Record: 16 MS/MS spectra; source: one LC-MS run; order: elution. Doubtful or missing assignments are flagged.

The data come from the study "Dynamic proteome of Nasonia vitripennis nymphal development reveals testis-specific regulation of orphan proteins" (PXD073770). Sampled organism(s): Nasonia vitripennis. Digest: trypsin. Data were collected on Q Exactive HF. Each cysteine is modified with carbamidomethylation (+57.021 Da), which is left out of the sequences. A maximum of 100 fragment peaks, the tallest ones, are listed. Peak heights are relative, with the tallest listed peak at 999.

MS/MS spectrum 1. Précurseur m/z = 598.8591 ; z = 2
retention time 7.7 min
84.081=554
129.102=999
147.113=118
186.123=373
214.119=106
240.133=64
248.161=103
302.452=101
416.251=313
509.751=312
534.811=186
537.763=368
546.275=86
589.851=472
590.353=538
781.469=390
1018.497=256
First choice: NVSRPVKPATK
Reliability: highly likely, 90%
Molecular formula: C52H93N17O15 | Calculated monoisotopic mass: 1195.7037 Da | Explained intensity: 74% | Bond coverage: 4 of 10 | Residues the ladder does not order: N1-V2, S3-K7, P8-A9
Identified fragments:
immonium K-NH3	84.081
y1-H2O	129.102
y1	147.113
a2	186.123
b2	214.119
y2	248.161
y4	416.251
prec-H2O++	589.851
prec-H2O++ iso1	590.353
b7	781.469

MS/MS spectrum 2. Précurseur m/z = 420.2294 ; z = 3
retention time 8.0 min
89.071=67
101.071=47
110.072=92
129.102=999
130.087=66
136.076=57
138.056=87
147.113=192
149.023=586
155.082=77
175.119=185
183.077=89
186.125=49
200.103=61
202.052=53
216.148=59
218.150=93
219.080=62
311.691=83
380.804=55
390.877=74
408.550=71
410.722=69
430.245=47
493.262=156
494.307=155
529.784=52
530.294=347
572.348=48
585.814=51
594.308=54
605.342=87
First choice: AQAEKDRLEAK
Reliability: highly likely, 90%
Molecular formula: C52H91N17O19 | Calculated monoisotopic mass: 1257.6677 Da | Explained intensity: 46% | Bond coverage: 3 of 10 | Residues the ladder does not order: A1-Q2, A3-E9
Identified fragments:
immonium Q	101.071
y1-H2O	129.102
y1-NH3	130.087
y1	147.113
b2-NH3	183.077
b2	200.103
y2	218.150
y9++	530.294
y10-NH3++	585.814

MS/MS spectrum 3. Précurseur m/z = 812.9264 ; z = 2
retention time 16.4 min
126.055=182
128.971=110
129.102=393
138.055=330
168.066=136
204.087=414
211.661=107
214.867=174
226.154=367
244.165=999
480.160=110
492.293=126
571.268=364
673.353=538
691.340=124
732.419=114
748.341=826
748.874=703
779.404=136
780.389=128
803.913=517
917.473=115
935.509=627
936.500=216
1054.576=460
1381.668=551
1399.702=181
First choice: KPESEPVKVEEEPK
Reliability: highly likely, 90%
Molecular formula: C71H117N17O26 | Calculated monoisotopic mass: 1623.8356 Da | Explained intensity: 51% | Bond coverage: 4 of 13 | Residues the ladder does not order: E3-E5, P6-E12, P13-K14
Identified fragments:
y1-H2O	129.102
b2	226.154
y2	244.165
b5	571.268
b12++	691.340
y13++	748.874
prec-H2O++	803.913
y9	1054.576
b12	1381.668
y12	1399.702

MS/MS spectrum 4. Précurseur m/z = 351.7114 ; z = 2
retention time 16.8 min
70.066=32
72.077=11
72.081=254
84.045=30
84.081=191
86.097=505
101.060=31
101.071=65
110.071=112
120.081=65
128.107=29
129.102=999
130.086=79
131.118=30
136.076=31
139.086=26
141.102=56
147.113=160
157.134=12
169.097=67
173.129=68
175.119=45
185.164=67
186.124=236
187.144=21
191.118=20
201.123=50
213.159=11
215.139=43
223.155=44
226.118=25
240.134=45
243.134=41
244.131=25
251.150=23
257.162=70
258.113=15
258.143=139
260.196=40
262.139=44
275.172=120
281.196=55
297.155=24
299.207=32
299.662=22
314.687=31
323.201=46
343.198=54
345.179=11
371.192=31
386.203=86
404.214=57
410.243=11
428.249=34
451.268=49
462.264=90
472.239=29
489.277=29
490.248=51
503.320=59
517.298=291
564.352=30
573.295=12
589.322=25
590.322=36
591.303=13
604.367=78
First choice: KGGVVDK
Reliability: more likely than not, 75%
Also possible: GKGVVDK (less likely, 5%)
Identified fragments, taking the likeliest candidate:
immonium V	72.081
immonium K-NH3	84.081
y1-H2O	129.102
y1-NH3	130.086
y1	147.113
b2-NH3	169.097
b2	186.124
b3-NH3	226.118
y2-H2O	244.131
y2	262.139
prec-NH3++	343.198
int GVVD	371.192
y5	517.298

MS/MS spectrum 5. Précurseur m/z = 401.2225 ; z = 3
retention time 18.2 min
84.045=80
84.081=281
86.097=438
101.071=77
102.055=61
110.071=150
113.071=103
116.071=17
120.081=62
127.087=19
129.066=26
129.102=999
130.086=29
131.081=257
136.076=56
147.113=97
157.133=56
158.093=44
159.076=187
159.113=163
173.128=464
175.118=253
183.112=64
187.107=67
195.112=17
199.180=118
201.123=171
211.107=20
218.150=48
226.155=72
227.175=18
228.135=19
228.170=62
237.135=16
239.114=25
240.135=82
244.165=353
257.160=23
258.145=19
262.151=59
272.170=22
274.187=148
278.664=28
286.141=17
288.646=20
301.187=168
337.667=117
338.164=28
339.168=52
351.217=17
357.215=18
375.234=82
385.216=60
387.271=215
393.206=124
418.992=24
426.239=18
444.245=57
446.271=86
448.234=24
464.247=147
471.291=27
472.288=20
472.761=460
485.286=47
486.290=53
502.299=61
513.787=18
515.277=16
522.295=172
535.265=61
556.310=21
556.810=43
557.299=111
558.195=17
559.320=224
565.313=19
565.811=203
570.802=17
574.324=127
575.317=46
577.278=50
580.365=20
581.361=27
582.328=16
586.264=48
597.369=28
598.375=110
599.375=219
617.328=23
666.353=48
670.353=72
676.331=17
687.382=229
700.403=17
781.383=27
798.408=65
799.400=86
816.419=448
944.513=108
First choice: ASVKEQGDLVR
Reliability: almost certain, 99%
Molecular formula: C50H88N16O18 | Calculated monoisotopic mass: 1200.6463 Da | Explained intensity: 50% | Bond coverage: 10 of 10 | Residues the ladder does not order: none
Identified fragments:
immonium E-H2O	84.045
immonium K-NH3	84.081
immonium L/I	86.097
immonium Q	101.071
immonium E	102.055
a2	131.081
y1-NH3	158.093
b2	159.076
int SV-CO	159.113
y1	175.118
int SV	187.107
int VK	228.170
b3-H2O	240.135
y2-NH3	257.160
b3	258.145
y2	274.187
int GDL	286.141
int VKE	357.215
y3	387.271
int SVKE	444.245
y8-NH3++	464.247
y8++	472.761
y4	502.299
y9-NH3++	513.787
b5	515.277
y9++	522.295
y10-H2O++	556.810
y10-NH3++	557.299
y5	559.320
y10++	565.811
y6-NH3	670.353
y6	687.382
y7-H2O	798.408
y7-NH3	799.400
y7	816.419
y8	944.513

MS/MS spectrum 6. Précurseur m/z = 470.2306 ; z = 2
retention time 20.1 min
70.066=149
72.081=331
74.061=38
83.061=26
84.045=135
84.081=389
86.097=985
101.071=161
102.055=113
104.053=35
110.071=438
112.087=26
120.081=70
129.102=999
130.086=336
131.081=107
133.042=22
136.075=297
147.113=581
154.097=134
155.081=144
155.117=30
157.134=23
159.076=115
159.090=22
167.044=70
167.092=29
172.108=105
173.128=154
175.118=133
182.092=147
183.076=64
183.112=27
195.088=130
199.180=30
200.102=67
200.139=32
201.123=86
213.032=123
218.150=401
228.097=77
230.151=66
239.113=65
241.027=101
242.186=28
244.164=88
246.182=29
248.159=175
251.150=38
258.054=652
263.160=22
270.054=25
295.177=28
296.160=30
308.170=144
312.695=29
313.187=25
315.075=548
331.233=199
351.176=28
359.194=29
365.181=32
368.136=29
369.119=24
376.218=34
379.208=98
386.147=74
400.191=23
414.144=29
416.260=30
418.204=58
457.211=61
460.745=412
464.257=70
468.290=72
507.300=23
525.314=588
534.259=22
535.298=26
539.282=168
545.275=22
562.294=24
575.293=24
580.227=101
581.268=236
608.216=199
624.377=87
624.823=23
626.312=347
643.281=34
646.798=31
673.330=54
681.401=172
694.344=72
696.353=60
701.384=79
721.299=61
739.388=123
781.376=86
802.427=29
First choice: ASSLYNER
Reliability: almost certain, 98%
Molecular formula: C39H62N12O15 | Calculated monoisotopic mass: 938.4458 Da | Explained intensity: 18% | Bond coverage: 5 of 7 | Residues the ladder does not order: A1-S2, N6-E7
Identified fragments:
immonium E-H2O	84.045
immonium L/I	86.097
immonium E	102.055
immonium R-NH3	112.087
a2	131.081
immonium Y	136.075
b2	159.076
y1	175.118
b3-H2O	228.097
b4	359.194
y3-H2O	400.191
y3	418.204
y4	581.268
y5	694.344
y6	781.376

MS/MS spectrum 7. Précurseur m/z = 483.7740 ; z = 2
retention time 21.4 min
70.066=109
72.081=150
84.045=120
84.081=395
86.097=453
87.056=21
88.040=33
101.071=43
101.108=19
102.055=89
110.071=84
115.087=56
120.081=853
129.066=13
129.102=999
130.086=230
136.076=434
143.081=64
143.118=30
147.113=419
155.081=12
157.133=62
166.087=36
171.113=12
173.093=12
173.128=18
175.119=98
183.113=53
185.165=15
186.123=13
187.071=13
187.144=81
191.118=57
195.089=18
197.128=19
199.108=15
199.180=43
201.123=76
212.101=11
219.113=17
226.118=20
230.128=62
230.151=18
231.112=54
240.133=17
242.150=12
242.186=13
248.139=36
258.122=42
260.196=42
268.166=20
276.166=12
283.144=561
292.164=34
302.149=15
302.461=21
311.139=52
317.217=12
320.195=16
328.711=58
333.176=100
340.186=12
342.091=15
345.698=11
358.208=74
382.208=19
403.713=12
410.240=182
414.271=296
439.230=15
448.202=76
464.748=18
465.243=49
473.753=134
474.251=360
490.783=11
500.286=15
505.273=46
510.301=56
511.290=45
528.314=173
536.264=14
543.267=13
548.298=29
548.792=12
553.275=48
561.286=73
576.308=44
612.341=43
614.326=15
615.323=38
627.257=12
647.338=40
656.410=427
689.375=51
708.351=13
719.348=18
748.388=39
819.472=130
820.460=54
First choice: FYKNPGLK
Reliability: almost certain, 99%
Molecular formula: C47H71N11O11 | Calculated monoisotopic mass: 965.5335 Da | Explained intensity: 66% | Bond coverage: 7 of 7 | Residues the ladder does not order: none
Identified fragments:
immonium P	70.066
immonium K-NH3	84.081
immonium L/I	86.097
immonium N	87.056
immonium K	101.108
immonium F	120.081
y1-H2O	129.102
y1-NH3	130.086
immonium Y	136.076
int GL-CO	143.118
y1	147.113
int PG	155.081
int GL	171.113
int NP	212.101
y2-H2O	242.186
y2	260.196
int PGL	268.166
a2	283.144
int YK	292.164
b2	311.139
y3	317.217
y6-NH3++	320.195
y6++	328.711
int NPGL	382.208
y7++	410.240
y4	414.271
b3	439.230
y5-NH3	511.290
y5	528.314
b4	553.275
y6	656.410
y7	819.472

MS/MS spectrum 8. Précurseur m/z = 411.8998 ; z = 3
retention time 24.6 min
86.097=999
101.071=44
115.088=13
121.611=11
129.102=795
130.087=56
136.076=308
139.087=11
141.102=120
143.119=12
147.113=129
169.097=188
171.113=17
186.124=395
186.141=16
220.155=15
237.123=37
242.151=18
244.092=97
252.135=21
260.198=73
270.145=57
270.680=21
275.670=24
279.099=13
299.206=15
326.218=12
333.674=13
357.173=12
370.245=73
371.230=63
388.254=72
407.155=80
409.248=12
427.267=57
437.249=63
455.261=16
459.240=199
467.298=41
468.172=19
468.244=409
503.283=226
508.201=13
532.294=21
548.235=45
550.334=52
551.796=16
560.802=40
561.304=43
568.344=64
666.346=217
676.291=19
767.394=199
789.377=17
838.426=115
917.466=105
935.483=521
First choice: LGKPATYDQIK
Reliability: almost certain, 99%
Molecular formula: C56H92N14O17 | Calculated monoisotopic mass: 1232.6765 Da | Explained intensity: 95% | Bond coverage: 10 of 10 | Residues the ladder does not order: none
Identified fragments:
immonium L/I	86.097
immonium Q	101.071
y1-H2O	129.102
y1-NH3	130.087
immonium Y	136.076
b3-H2O++	141.102
a2	143.119
y1	147.113
int PA	169.097
b2	171.113
int GK	186.124
int QI	242.151
int DQ	244.092
int PAT-H2O	252.135
y2	260.198
int PAT	270.145
b6-H2O++	275.670
int YD	279.099
b3	299.206
y5++	333.674
y3-H2O	370.245
y3-NH3	371.230
y3	388.254
int YDQ	407.155
y8-H2O++	459.240
b5	467.298
y8++	468.244
y4	503.283
int TYDQ	508.201
y9++	532.294
int PATYD	548.235
b6-H2O	550.334
y10-H2O++	551.796
y10++	560.802
y10++ iso1	561.304
b6	568.344
y5	666.346
int PATYDQ	676.291
y6	767.394
y7	838.426
y8-H2O	917.466
y8	935.483

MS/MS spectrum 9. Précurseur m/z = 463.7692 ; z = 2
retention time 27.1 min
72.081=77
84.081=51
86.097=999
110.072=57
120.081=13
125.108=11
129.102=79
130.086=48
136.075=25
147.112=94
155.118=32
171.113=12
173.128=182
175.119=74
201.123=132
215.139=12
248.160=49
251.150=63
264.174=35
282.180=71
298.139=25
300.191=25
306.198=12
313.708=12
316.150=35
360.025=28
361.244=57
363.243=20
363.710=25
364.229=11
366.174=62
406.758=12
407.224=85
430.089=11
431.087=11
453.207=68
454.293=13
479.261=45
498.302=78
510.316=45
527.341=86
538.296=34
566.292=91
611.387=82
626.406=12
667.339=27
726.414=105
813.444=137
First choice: LSDLHLTK
Reliability: almost certain, 99%
Molecular formula: C41H71N11O13 | Calculated monoisotopic mass: 925.5233 Da | Explained intensity: 80% | Bond coverage: 7 of 7 | Residues the ladder does not order: none
Identified fragments:
immonium K-NH3	84.081
immonium L/I	86.097
immonium H	110.072
y1-H2O	129.102
y1-NH3	130.086
y1	147.112
a2	173.128
b2	201.123
int LT	215.139
y2	248.160
int LH	251.150
b3-H2O	298.139
y5++	306.198
b3	316.150
y3	361.244
y6++	363.710
int DLH	366.174
y7++	407.224
int SDLH	453.207
int DLHL	479.261
y4	498.302
a5	538.296
b5	566.292
y5	611.387
y6	726.414
y7	813.444

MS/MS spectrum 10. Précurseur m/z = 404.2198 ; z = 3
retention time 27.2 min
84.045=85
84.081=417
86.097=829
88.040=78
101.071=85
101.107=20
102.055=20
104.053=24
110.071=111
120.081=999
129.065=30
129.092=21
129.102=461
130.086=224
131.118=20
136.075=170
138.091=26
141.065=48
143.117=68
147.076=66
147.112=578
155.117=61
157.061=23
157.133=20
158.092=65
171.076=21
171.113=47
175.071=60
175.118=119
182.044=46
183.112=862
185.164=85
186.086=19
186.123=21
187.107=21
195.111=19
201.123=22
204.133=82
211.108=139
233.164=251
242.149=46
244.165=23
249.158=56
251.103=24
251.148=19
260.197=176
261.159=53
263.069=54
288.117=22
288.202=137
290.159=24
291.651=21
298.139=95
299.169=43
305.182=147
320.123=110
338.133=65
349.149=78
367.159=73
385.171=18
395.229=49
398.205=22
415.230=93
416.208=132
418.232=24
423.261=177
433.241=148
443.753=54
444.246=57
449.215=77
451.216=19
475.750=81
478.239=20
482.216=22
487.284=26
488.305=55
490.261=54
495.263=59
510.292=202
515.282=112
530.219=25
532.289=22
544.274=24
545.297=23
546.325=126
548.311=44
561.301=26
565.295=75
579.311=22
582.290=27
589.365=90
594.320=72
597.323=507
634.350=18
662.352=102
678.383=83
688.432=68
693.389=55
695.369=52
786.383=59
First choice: FIDM[Oxidation]VSQVKK
Reliability: highly likely, 95%
Molecular formula: C54H91N13O16S | Calculated monoisotopic mass: 1209.6427 Da | Explained intensity: 41% | Bond coverage: 5 of 9 | Residues the ladder does not order: D3-M4, S6-K9
Identified fragments:
immonium Q-NH3	84.045
immonium K-NH3	84.081
immonium L/I	86.097
immonium D	88.040
immonium Q	101.071
immonium K	101.107
immonium M	104.053
immonium F	120.081
y1-H2O	129.102
y1-NH3	130.086
y1	147.112
a2	233.164
b2	261.159
y8-CH4SO++	443.753
y8++	475.750
y9++	532.289
y5	589.365
y6	688.432
Probable co-eluting peptide: KVSEAFIQTGK (3+, m/z 403.23): y2 204.133, y3 305.182, y4 433.241, b4 444.246, b5 515.282, y5 546.325, b6 662.352, y6 693.389

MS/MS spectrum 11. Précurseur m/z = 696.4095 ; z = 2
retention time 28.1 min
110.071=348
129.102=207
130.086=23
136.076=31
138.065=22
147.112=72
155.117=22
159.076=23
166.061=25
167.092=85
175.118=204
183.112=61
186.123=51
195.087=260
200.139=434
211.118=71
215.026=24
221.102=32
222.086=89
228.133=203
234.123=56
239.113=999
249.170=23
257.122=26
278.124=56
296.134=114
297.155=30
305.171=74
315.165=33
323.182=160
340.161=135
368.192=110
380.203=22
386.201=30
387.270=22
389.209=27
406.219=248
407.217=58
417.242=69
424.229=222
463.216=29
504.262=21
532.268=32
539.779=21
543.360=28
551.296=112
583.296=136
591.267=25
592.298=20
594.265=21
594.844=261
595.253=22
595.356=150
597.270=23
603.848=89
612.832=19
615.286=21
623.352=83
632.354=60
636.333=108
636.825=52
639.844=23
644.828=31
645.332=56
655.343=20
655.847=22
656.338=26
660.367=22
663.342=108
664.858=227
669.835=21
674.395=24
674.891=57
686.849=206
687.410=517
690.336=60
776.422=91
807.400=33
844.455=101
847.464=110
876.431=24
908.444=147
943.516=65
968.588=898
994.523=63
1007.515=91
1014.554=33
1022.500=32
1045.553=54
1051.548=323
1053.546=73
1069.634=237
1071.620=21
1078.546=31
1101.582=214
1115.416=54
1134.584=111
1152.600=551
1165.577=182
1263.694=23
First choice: KGHTPSQIGVVLR
Reliability: almost certain, 99%
Molecular formula: C61H106N20O17 | Calculated monoisotopic mass: 1390.8045 Da | Explained intensity: 28% | Bond coverage: 6 of 12 | Residues the ladder does not order: K1-G2, P5-I8, G9-V10, V11-L12
Identified fragments:
immonium H	110.071
y1	175.118
b2	186.123
int GHT-H2O	278.124
int GHT	296.134
b3-H2O	305.171
b3	323.182
int SQIG	386.201
y3	387.270
b4-H2O	406.219
b4	424.229
y5	543.360
y11-H2O++	594.844
y11++	603.848
y12-H2O++	623.352
y9	968.588
y10	1069.634

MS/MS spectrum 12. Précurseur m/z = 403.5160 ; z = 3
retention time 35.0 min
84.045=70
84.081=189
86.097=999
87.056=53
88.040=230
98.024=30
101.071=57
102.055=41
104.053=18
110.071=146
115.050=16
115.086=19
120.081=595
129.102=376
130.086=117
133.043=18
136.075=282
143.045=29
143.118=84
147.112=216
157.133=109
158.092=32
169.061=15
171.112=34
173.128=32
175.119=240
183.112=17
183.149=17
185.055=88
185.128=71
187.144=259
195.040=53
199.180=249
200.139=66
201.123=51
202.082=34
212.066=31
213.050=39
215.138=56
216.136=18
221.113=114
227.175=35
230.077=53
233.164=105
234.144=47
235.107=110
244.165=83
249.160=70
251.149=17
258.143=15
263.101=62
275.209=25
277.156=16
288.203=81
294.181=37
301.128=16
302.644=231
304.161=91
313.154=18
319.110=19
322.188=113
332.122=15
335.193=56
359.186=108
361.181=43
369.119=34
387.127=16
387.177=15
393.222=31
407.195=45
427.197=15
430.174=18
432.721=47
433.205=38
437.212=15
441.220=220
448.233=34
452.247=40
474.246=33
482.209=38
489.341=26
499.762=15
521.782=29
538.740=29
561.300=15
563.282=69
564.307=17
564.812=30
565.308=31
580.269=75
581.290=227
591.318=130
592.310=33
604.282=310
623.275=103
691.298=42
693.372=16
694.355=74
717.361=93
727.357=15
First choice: DNDFIYHER
Reliability: almost certain, 99%
Molecular formula: C53H73N15O18 | Calculated monoisotopic mass: 1207.5258 Da | Explained intensity: 50% | Bond coverage: 7 of 8 | Residues the ladder does not order: D1-N2
Identified fragments:
immonium E-H2O	84.045
immonium L/I	86.097
immonium N	87.056
a1	88.040
immonium E	102.055
immonium H	110.071
immonium F	120.081
immonium Y	136.075
y1-NH3	158.092
y1	175.119
a2	202.082
b2-H2O	212.066
b2-NH3	213.050
y3++	221.113
b2	230.077
int DF-CO	235.107
int IY-CO	249.160
int DF	263.101
int IY	277.156
int YH	301.128
y4++	302.644
y2	304.161
y5++	359.186
int YHE	430.174
y6++	432.721
y3	441.220
y8-NH3++	538.740
y4	604.282
y5	717.361

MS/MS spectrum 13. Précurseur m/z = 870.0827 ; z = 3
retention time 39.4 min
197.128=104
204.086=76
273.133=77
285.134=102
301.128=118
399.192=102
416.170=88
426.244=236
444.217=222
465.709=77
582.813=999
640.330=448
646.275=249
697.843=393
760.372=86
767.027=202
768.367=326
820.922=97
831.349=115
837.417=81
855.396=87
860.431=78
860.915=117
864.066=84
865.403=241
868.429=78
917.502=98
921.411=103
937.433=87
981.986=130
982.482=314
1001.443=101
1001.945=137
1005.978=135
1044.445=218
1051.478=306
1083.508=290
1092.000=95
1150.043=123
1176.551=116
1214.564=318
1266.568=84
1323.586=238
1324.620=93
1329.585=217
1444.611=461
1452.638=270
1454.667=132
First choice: TRADSDVSGPLDDDLGPGGNSRPGPR
Reliability: highly likely, 90%
Molecular formula: C105H170N36O42 | Calculated monoisotopic mass: 2607.2273 Da | Explained intensity: 44% | Bond coverage: 7 of 25 | Residues the ladder does not order: T1-D4, S5-D6, V7-G9, P10-D12, L15-R22, P23-R26
Identified fragments:
y4	426.244
b4	444.217
y12++	582.813
y13++	640.330
b6	646.275
y14++	697.843
y17++	860.431
prec-H2O+++	864.066
y20++	981.986
b22++	1092.000
b12	1214.564
b13	1329.585
b14	1444.611

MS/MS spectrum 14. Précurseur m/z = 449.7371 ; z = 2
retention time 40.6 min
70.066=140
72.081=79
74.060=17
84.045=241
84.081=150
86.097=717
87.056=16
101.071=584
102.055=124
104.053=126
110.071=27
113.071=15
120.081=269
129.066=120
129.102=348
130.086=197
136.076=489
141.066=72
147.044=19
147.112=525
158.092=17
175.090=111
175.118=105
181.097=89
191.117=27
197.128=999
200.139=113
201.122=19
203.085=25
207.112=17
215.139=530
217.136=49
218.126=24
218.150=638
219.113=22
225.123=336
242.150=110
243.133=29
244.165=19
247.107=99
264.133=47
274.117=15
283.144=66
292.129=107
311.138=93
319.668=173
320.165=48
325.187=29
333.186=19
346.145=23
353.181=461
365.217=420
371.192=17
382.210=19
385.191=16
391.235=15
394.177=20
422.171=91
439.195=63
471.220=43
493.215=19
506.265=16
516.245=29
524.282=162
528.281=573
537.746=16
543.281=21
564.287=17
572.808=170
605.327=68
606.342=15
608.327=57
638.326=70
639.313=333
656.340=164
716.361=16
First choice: ELQYFAK
Reliability: almost certain, 99%
Molecular formula: C43H63N9O12 | Calculated monoisotopic mass: 897.4596 Da | Explained intensity: 70% | Bond coverage: 5 of 6 | Residues the ladder does not order: E1-L2
Identified fragments:
immonium E-H2O	84.045
immonium K-NH3	84.081
immonium L/I	86.097
immonium Q	101.071
a1	102.055
immonium F	120.081
y1-H2O	129.102
y1-NH3	130.086
immonium Y	136.076
y1	147.112
int FA-CO	191.117
y2-H2O	200.139
y2-NH3	201.122
a2	215.139
y2	218.150
int FA	219.113
b2-H2O	225.123
int LQ	242.150
b2	243.133
int QY-CO	264.133
int YF-CO	283.144
int QY	292.129
int YF	311.138
b3-H2O	353.181
y3	365.217
b3	371.192
int QYF	439.195
b4-H2O	516.245
y4	528.281
y5-NH3	639.313
y5	656.340

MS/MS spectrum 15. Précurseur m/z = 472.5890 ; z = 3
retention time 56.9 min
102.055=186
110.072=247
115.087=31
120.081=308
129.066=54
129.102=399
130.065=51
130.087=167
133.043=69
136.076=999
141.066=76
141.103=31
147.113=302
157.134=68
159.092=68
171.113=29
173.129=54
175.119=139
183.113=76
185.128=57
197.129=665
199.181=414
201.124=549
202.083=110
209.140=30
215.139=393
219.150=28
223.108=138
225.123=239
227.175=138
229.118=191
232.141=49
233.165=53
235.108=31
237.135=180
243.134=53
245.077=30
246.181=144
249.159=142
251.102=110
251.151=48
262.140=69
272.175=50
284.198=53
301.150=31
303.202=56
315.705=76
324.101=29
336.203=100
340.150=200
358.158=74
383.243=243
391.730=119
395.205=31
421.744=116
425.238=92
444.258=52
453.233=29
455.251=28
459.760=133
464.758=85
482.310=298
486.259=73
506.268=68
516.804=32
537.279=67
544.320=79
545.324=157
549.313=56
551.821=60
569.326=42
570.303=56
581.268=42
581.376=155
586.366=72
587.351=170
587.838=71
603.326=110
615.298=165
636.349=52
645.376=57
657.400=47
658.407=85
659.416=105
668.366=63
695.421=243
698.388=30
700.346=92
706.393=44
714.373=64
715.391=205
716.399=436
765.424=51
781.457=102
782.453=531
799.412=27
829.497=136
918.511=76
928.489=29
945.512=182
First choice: ELDLYSNVVHVK
Reliability: almost certain, 99%
Molecular formula: C64H102N16O20 | Calculated monoisotopic mass: 1414.7456 Da | Explained intensity: 41% | Bond coverage: 10 of 11 | Residues the ladder does not order: E1-L2
Identified fragments:
a1	102.055
immonium H	110.072
y1-H2O	129.102
y1-NH3	130.087
immonium Y	136.076
y1	147.113
a2	215.139
b2-H2O	225.123
b2	243.134
y2	246.181
int SNV	301.150
int VVH	336.203
b3-H2O	340.150
b3	358.158
y3	383.243
y7++	391.730
b4-H2O	453.233
y4	482.310
y5	581.376
y6	695.421
y7-NH3	765.424
y7	782.453
y8-NH3	928.489
y8	945.512

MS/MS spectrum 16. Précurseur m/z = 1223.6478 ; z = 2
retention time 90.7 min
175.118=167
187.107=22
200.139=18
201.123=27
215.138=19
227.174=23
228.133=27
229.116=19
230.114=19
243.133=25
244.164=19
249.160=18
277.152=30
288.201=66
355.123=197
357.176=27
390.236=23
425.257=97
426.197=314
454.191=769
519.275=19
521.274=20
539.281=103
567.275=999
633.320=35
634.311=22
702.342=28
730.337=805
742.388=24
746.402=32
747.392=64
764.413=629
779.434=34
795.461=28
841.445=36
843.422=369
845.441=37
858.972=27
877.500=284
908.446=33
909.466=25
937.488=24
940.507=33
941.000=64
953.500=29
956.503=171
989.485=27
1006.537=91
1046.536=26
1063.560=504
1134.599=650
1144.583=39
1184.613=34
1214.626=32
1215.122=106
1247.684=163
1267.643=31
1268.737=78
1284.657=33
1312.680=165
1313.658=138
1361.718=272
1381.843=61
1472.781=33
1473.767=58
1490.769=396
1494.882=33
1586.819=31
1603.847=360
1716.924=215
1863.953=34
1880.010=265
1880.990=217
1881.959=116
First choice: [Gln->pyro-Glu]-QQDVIYLLENIAGELPNQHLR
Reliability: highly likely, 90%
Molecular formula: C109H172N30O34 | Calculated monoisotopic mass: 2445.2652 Da | Explained intensity: 86% | Bond coverage: 16 of 20 | Residues the ladder does not order: Q1-D3, P16-Q18
Identified fragments:
y1	175.118
int NI-CO	200.139
int LE-CO	215.138
int LL	227.174
int NI	228.133
int LE	243.133
int IY-CO	249.160
int IY	277.152
y2	288.201
b3	355.123
int LEN	357.176
int IYL	390.236
y3	425.257
a4	426.197
b4	454.191
int YLLE	519.275
a5	539.281
b5	567.275
a6	702.342
b6	730.337
y6-NH3	747.392
y6	764.413
b7	843.422
y15++	858.972
y7	877.500
y16++	940.507
y16++ iso1	941.000
b8	956.503
y8	1006.537
y9-NH3	1046.536
y9	1063.560
y10	1134.599
prec-H2O++	1214.626
prec-NH3++	1215.122
y11	1247.684
b11	1312.680
y12	1361.718
y13	1490.769
y14-NH3	1586.819
y14	1603.847
y15	1716.924
y16	1880.010